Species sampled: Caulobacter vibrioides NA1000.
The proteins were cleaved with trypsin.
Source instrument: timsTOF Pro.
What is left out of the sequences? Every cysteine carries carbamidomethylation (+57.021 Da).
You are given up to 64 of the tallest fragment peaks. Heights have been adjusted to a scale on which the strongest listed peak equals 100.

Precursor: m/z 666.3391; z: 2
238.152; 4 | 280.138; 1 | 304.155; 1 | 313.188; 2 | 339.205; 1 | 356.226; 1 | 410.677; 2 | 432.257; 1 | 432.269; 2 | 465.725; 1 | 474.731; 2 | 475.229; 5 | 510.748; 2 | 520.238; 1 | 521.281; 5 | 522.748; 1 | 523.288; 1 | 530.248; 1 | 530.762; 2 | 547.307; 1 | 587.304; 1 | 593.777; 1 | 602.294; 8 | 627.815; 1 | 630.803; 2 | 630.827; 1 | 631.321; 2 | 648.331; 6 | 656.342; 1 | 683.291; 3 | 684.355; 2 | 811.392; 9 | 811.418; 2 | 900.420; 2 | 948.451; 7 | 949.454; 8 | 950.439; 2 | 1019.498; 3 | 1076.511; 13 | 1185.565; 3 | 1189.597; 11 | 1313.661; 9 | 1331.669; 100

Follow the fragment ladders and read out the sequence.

The 2+ precursor at m/z 666.3391 corresponds to a neutral mass of 1330.664 Da.

y series, C-terminal residue first, counted from water plus a proton (19.018):
y? 432.257: +413.239 = a gap, left open
y? 648.331: +216.074 = a mass that would fit D + T, or E + S
y? 811.392: +163.061 = Y
y? 948.451: +137.059 = H
y? 1019.498: +71.047 = A
y? 1076.511: +57.013 = G
y? 1189.597: +113.086 = L/I
Delta mass, final y ion to intact peptide (MH+): 142.07 = maybe A + A

Beginning at a proton (1.007), read the b ions from the N-terminus:
b? 313.188: +312.181 = a gap, left open
b? 521.281: +208.093 = a mass that would fit A + H
b? 684.355: +163.074 = Y
b? 900.420: +216.065 = a mass that would fit D + T, or E + S
b? 1185.565: +285.145 = a mass that would fit E + R, or V + W
Last b -> MH+ - H2O (whole peptide): 128.10 = K

These steps get as far as {142.07}LGAHY{216.065}{285.145}K, leaving the gaps open. I and L are not distinguished.

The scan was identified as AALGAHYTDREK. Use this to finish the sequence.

Gap 142.07 -> AA (142.074)
Gap 216.065 -> TD (216.075)
Gap 285.145 -> RE (285.144)
Whole peptide: calculated 1330.663 Da, measured 1330.664.

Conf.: high
Labelled peaks: 1331.669: p | 1076.511: y9 | 1189.597: y10 | 811.392: y6 | 949.454: y7 isotope | 948.451: y7 | 648.331: y5 | 521.281: b6 | 238.152: b3-H2O | 1019.498: y8 | 1185.565: b11 | 474.731: y7++ | 684.355: b7 | 313.188: b4 | 900.420: b9 | 465.725: y7-H2O++ | 432.257: y3 | 630.827: y11++